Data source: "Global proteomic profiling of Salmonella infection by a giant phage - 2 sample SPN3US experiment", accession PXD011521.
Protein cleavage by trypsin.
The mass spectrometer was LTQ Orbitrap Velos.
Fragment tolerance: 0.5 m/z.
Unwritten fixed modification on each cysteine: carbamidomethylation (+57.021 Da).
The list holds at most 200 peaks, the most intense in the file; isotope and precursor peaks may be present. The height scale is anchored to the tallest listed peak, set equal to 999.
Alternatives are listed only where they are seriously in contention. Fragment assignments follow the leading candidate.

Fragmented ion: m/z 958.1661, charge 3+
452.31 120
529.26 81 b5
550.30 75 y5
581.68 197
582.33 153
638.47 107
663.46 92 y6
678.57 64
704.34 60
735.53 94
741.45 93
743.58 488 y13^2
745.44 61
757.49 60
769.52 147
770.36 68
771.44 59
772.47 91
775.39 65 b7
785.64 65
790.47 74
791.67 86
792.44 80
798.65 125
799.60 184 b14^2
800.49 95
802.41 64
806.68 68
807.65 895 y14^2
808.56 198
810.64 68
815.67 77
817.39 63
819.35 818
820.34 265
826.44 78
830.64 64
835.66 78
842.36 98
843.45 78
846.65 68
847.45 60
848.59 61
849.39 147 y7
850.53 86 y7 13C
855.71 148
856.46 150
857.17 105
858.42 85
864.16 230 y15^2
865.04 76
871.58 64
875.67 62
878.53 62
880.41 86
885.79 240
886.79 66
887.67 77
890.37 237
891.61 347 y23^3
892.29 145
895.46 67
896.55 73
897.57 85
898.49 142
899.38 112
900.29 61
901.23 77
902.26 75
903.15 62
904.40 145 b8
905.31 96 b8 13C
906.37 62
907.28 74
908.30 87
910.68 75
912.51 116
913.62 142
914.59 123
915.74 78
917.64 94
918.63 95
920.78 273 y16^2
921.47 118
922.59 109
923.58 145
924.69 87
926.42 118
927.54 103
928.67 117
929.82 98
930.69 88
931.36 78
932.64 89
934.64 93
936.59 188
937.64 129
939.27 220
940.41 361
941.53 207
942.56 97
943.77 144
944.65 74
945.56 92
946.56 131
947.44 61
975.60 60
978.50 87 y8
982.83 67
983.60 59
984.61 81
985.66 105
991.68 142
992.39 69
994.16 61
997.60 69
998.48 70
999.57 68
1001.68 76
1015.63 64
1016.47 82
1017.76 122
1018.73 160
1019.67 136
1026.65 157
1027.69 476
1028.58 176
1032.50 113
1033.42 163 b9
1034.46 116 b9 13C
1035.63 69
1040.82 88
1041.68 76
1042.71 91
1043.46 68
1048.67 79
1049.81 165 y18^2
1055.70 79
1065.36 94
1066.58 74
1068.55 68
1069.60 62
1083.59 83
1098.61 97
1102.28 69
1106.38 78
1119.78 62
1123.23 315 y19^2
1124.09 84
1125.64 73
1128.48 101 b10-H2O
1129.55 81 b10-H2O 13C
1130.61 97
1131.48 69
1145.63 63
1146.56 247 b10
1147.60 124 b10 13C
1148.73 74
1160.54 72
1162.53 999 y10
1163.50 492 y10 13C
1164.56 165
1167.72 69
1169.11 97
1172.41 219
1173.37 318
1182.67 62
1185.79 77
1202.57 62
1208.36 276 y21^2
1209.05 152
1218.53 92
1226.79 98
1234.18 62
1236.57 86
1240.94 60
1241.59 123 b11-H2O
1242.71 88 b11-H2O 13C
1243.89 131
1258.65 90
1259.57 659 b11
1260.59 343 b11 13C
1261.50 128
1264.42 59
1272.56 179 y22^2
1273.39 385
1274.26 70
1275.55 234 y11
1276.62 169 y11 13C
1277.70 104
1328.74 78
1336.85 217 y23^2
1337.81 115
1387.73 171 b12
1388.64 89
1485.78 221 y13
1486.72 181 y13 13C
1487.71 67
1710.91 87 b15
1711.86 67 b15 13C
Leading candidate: SLQEAVM[+15.9949]EEIIKPILPSEWLNTSTK (confidence 0.99)
Modified residues: oxidation on M7
Formula: C128H210N30O42S
Calculated mass: 2871.4940 Da
Explained intensity: 34%
Backbone bonds with an ion: 17 of 24
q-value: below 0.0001
Stretches of unproven order: S1-L2, P13-I14, P16-S17, N21-K25